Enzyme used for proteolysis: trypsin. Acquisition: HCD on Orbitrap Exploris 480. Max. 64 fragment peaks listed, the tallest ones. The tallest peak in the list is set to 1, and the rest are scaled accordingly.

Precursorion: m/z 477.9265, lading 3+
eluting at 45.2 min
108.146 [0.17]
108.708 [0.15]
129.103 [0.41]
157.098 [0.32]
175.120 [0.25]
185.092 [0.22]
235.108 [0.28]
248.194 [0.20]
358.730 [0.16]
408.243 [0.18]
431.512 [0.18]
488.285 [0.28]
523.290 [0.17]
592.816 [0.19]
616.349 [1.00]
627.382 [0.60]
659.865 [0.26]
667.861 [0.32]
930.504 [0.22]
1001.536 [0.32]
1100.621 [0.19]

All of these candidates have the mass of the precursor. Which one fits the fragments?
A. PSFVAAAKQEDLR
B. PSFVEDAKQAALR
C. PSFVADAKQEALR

Answer: C
Ion types: b and y; matched: 6 for A, 5 for B and 9 for C.

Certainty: 0.99
Ions assigned:
a2: 157.098
y1: 175.120
b2: 185.092
internal SF: 235.108
y7^2: 408.243
y4: 488.285
y5: 616.349
y12^2: 667.861
y8: 930.504
y9: 1001.536
y10: 1100.621